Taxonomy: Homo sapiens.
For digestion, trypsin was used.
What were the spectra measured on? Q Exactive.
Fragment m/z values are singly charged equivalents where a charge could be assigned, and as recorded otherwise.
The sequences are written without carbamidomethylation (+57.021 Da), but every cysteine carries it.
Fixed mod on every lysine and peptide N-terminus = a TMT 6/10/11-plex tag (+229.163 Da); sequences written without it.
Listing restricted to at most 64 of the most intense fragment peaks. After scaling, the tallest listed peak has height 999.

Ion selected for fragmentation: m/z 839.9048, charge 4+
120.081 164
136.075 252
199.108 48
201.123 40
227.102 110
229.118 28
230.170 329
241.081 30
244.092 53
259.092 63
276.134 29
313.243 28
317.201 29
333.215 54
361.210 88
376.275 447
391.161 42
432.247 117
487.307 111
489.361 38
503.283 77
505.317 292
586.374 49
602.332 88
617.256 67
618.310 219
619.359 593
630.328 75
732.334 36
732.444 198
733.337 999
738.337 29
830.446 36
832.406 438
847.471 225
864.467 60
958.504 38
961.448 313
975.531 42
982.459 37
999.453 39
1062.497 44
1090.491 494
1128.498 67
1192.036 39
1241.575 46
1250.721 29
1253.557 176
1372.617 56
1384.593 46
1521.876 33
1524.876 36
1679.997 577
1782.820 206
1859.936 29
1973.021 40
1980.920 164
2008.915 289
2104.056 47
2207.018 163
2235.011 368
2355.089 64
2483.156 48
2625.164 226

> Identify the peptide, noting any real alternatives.
1) MAADDVEEYMIERPEPEFQDLNEK (confidence 99%)

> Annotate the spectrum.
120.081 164 imm. F
136.075 252 imm. Y
199.108 48 int PE-28
201.123 40 int VE-28
227.102 110 int PE
229.118 28 int VE
230.170 329 tag ion
241.081 30 int EE-18
244.092 53 int QD
259.092 63 int EE
276.134 29 int FQ
313.243 28 ?
317.201 29 ?
333.215 54 a1
361.210 88 b1
376.275 447 y1
391.161 42 int FQD
432.247 117 b2
487.307 111 y2-18
489.361 38 ?
503.283 77 b3
505.317 292 y2
586.374 49 ?
602.332 88 y3-17
617.256 67 int PEFQD
618.310 219 b4
619.359 593 y3
630.328 75 ?
732.334 36 ?
732.444 198 y4
733.337 999 b5
738.337 29 ?
830.446 36 y5-17
832.406 438 b6
847.471 225 y5
864.467 60 ?
958.504 38 y6-17
961.448 313 b7
975.531 42 y6
982.459 37 ?
999.453 39 ?
1062.497 44 a8
1090.491 494 b8
1128.498 67 ?
1192.036 39 ?
1241.575 46 ?
1250.721 29 ?
1253.557 176 b9
1372.617 56 ?
1384.593 46 b10
1521.876 33 ?
1524.876 36 ?
1679.997 577 ?
1782.820 206 b13
1859.936 29 y13
1973.021 40 y14
1980.920 164 a15
2008.915 289 b15
2104.056 47 y15
2207.018 163 a17
2235.011 368 b17
2355.089 64 ?
2483.156 48 ?
2625.164 226 b20

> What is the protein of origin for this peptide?
Programmed cell death protein 10 (PDCD10, Q9BUL8), residues 83 to 106.